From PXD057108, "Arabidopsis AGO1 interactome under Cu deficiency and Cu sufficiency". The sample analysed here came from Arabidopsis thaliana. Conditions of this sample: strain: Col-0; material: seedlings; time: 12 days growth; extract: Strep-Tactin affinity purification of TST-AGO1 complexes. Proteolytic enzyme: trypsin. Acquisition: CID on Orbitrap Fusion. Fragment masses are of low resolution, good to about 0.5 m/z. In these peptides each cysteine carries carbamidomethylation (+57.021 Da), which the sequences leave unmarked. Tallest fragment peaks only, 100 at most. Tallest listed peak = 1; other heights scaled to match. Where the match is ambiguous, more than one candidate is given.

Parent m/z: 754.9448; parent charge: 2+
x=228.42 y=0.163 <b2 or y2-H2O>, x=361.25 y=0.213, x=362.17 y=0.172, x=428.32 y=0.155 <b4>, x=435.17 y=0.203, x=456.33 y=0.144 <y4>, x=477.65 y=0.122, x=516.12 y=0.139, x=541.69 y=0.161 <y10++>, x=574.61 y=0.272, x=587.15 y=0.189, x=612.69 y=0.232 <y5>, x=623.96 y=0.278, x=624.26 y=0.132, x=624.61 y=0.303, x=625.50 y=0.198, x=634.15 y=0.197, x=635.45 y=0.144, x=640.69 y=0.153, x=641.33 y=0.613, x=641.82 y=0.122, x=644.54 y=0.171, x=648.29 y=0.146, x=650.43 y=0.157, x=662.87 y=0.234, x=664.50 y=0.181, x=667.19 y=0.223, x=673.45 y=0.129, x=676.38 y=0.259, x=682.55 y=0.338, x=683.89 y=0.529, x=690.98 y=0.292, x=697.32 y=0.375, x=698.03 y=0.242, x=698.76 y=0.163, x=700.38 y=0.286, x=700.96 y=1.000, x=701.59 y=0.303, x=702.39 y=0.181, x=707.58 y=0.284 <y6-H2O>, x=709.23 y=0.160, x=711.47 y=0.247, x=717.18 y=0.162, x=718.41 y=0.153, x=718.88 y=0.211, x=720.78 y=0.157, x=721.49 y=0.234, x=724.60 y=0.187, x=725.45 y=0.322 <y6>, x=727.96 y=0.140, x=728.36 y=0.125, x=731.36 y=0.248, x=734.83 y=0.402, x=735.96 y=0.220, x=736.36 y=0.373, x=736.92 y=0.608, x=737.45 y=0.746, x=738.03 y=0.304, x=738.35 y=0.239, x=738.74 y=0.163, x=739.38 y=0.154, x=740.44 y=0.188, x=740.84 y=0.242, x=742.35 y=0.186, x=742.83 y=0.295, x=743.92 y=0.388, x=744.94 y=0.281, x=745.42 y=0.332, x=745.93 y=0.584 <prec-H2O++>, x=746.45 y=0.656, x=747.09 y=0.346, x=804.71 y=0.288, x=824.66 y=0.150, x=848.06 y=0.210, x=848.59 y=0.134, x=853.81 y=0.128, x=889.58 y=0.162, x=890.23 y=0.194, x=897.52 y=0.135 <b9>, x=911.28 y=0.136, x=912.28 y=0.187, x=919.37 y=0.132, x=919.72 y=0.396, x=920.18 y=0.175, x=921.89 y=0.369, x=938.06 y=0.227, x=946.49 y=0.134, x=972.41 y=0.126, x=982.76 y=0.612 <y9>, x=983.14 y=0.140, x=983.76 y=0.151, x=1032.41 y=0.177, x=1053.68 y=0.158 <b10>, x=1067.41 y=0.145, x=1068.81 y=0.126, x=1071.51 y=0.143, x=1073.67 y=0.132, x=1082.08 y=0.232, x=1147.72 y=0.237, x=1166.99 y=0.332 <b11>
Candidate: NIAEVGAEIRIPVK
Match confidence: high
Other candidates: -
Mods: none
Formula: C67H117N19O20
Calculated monoisotopic mass: 1507.8722 Da
Error: +1.9 ppm
Share of listed intensity explained: 13%
Bonds covered: 6 of 13
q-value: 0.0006
Measured neutral mass: 1507.875 Da